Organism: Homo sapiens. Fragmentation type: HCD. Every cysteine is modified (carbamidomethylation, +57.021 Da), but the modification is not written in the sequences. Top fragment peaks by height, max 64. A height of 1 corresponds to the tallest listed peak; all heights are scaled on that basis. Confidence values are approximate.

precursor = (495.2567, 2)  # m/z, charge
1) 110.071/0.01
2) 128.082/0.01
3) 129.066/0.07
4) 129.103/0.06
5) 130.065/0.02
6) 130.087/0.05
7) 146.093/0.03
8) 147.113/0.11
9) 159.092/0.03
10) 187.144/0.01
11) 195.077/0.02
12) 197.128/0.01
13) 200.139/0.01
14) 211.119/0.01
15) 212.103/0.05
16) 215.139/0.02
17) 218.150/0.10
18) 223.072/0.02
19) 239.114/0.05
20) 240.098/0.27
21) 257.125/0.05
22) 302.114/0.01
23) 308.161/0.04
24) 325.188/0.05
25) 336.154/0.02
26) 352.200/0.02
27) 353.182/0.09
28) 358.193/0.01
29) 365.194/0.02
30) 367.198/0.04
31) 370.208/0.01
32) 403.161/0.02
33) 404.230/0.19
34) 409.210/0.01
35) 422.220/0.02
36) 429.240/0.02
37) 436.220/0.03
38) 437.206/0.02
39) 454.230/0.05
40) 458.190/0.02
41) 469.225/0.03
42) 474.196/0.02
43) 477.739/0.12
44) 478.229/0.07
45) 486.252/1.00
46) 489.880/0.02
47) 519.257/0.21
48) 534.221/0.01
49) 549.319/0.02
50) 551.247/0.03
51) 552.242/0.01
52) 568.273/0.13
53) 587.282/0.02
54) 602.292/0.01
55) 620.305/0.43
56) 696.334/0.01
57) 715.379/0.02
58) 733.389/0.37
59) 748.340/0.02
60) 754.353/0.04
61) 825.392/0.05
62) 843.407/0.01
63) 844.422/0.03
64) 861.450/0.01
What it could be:
1) QQLTDWAK: 0.99
Elemental formula: C44H68N12O14
Monoisotopic mass: 988.4978 Da
Cleavages seen: 7 of 7
Neutral mass: 988.499 Da
Annotation:
ion	m/z
y1	147.113
y2	218.150
y3	404.230
y4	519.257
y5	620.305
y6	733.389
y6++	367.198
y7	861.450
b2	257.125
b3	370.208
b7	843.407
y1-H2O	129.103
y1-NH3	130.087
y2-H2O	200.139
y5-H2O	602.292
y6-H2O	715.379
y6-H2O++	358.193
y7-NH3	844.422
y7-H2O++	422.220
b2-H2O	239.114
b2-NH3	240.098
b3-H2O	352.200
b3-NH3	353.182
b4-NH3	454.230
b5-H2O	568.273
b6-H2O	754.353
b7-H2O	825.392
prec-H2O++	486.252
LT-CO internal	187.144
LT-H2O internal	197.128
LT internal	215.139
DW internal	302.114
TDW internal	403.161
TDWA internal	474.196
imm(W)	159.092